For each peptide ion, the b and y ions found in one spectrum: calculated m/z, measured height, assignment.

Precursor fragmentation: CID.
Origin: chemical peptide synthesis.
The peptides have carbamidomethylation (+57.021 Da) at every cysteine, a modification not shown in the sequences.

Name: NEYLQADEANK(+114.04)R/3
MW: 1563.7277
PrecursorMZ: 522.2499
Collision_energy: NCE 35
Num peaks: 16
244.093 90 b2
301.672 10 y4²⁺
366.193 10 y5²⁺
407.156 80 b3
417.257 10 y2
423.707 30 y6²⁺
459.225 70 y7²⁺
531.300 40 y3
579.797 190 y9²⁺
602.337 30 y4
648.299 10 b5
661.328 999 y10²⁺
725.850 50 y11²⁺
731.379 110 y5
846.406 10 y6
917.444 10 y7

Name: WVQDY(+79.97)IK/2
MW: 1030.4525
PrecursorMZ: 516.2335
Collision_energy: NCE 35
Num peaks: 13
147.113 30 y1
260.197 190 y2
286.155 889 b2
373.660 90 y5²⁺
414.214 240 b3
423.194 50 y6²⁺
503.227 350 y3
529.241 160 b4
618.253 699 y4
746.312 999 y5
772.270 50 b5
845.380 260 y6
885.354 110 b6

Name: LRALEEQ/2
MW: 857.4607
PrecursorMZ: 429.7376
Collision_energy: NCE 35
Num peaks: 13
147.076 310 y1
270.192 70 b2
276.119 300 y2
292.182 20 b5²⁺
341.230 150 b3
356.703 90 b6²⁺
373.196 20 y6²⁺
405.162 200 y3
454.314 450 b4
518.246 90 y4
583.356 749 b5
589.283 40 y5
712.399 999 b6

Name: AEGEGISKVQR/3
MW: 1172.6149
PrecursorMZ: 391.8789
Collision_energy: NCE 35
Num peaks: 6
201.087 110 b2
309.190 10 y5²⁺
458.764 10 y8²⁺
487.275 999 y9²⁺
551.796 60 y10²⁺
557.257 10 b6

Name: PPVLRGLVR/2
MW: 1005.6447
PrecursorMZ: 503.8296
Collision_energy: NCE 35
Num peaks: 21
175.119 400 y1
195.113 20 b2
274.187 40 y2
294.181 60 b3
300.701 10 y5²⁺
310.698 30 b6²⁺
357.243 60 y6²⁺
367.240 40 b7²⁺
387.271 40 y3
407.265 140 b4
416.774 100 b8²⁺
444.293 380 y4
455.303 999 y8²⁺
563.366 130 b5
600.394 30 y5
620.388 60 b6
713.478 50 y6
733.472 130 b7
812.547 50 y7
832.540 709 b8
909.599 80 y8

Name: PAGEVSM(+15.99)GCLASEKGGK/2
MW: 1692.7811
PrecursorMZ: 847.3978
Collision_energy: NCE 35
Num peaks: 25
261.156 214 y3
355.161 357 b4
389.251 214 y4
454.230 285 b5
518.293 71 y5
541.262 143 b6
605.325 500 y6
670.321 143 y13²⁺
676.362 357 y7
688.297 71 b7
734.842 71 y14²⁺
745.319 71 b8
763.353 714 y15²⁺
789.446 214 y8
798.871 214 y16²⁺
949.477 143 y9
1006.499 642 y10
1018.433 143 b10
1089.470 428 b11
1153.534 214 y11
1176.502 500 b12
1240.566 999 y12
1305.545 214 b13
1339.634 285 y13
1433.640 214 b14

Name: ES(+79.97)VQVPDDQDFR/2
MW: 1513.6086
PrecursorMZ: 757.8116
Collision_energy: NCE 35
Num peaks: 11
322.187 20 y2
396.117 10 b3
524.175 20 b4
560.257 20 y9²⁺
565.273 20 y4
623.244 130 b5
680.300 20 y5
892.380 999 y7
991.448 80 y8
1119.506 20 y9
1193.436 10 b10

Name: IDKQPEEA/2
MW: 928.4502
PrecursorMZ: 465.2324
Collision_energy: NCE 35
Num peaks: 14
219.098 60 y2
229.118 320 b2
351.177 10 y6²⁺
356.187 70 b6²⁺
357.213 140 b3
420.709 999 b7²⁺
445.193 430 y4
485.272 310 b4
573.251 110 y5
582.325 10 b5
701.346 769 y6
711.367 270 b6
816.373 430 y7
840.410 60 b7

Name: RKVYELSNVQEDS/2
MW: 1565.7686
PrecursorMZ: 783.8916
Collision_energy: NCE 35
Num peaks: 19
384.272 40 b3
478.178 60 y4
545.306 40 b9²⁺
547.335 40 b4
577.246 20 y5
609.336 70 b10²⁺
673.857 260 b11²⁺
676.378 140 b5
691.289 20 y6
705.841 20 y12²⁺
731.370 999 b12²⁺
789.462 60 b6
876.494 80 b7
891.405 30 y8
990.537 90 b8
1020.448 10 y9
1089.605 340 b9
1183.511 30 y10
1217.664 100 b10

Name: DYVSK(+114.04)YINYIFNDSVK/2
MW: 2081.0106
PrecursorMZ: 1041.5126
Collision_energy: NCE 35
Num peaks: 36
333.213 80 y3
378.166 70 b3
448.240 90 y4
465.198 50 b4
493.253 110 y8²⁺
562.283 210 y5
606.817 150 y10²⁺
630.798 20 b9²⁺
687.340 40 b10²⁺
707.336 190 b5
709.352 859 y6
760.875 20 b11²⁺
809.417 280 y12²⁺
817.896 40 b12²⁺
822.436 579 y7
852.933 639 y13²⁺
870.399 180 b6
875.410 40 b13²⁺
902.467 340 y14²⁺
918.926 10 b14²⁺
968.460 40 b15²⁺
983.483 559 b7
985.499 719 y8
1097.526 170 b8
1099.542 999 y9
1212.626 669 y10
1260.589 190 b9
1373.674 320 b10
1375.689 969 y11
1520.742 120 b11
1617.827 80 y12
1634.785 20 b12
1704.859 160 y13
1749.812 120 b13
1836.844 20 b14
1935.912 30 b15